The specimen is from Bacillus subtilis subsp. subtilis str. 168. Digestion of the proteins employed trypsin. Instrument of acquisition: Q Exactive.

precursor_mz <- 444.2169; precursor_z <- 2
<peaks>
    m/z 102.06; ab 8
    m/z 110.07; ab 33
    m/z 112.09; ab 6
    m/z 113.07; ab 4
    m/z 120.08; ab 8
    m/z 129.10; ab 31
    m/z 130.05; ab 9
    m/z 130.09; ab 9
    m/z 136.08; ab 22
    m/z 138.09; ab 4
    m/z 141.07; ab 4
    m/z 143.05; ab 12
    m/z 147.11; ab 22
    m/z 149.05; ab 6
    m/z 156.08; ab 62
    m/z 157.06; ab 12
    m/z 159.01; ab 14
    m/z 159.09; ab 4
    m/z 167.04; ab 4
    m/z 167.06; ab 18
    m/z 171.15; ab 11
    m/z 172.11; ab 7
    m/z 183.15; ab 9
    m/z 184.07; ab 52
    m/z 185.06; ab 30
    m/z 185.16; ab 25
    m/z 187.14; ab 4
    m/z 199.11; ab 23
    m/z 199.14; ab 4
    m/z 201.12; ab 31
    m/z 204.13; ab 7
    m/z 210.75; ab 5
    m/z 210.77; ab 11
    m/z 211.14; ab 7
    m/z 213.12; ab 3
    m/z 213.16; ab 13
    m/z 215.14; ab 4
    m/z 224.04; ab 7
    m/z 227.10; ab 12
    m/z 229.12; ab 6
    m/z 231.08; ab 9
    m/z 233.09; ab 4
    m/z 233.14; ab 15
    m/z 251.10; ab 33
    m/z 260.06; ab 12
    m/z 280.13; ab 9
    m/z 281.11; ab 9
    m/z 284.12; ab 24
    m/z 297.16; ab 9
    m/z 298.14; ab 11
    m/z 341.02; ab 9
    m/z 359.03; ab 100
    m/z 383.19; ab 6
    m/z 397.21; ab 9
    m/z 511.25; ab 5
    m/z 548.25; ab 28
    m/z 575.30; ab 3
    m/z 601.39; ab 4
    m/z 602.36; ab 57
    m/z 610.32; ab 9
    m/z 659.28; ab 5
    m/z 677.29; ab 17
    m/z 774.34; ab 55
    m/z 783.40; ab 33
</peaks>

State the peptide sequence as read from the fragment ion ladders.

The precursor m/z of 444.2169 at charge 2+ translates to a neutral mass of 886.419 Da.

The y-ion series, read from the C-terminus, with a start of 19.018 (water plus a proton):
y1 156.08: +137.06 = H
y? 548.25: +392.17 = a gap (residues unknown)
y? 677.29: +129.04 = E
y? 774.34: +97.05 = P
Between the last y ion and the whole peptide (MH+): 113.09 = L/I

b ladder from the N-terminus, baseline proton = 1.007:
b2 211.14: +210.13 = a mass that would fit L/I + P
b? 397.21: +186.07 = a mass that would fit W, or A + D, or E + G

The complement of y 548.25 lies 57.03 from b 397.21: G
The complement of y 156.08 lies 335.14 from b 397.21: a gap (residues unknown)

These steps get as far as LPEG(335.14 Da)H, leaving the gaps open. Leu and Ile weigh the same, so both are written L.

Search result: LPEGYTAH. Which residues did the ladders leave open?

YTA accounts for the 335.14 gap (calc. 335.148).
Calculated mass 886.418 Da; observed 886.419 Da.

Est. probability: 0.99
Peak identities: {"102.06": "Imm-E", "110.07": "Imm-H", "136.08": "Imm-Y", "156.08": "y1", "183.15": "a2", "211.14": "b2", "284.12": "internal-PEG", "397.21": "b4", "548.25": "y5", "659.28": "y6-H2O", "677.29": "y6", "774.34": "y7"}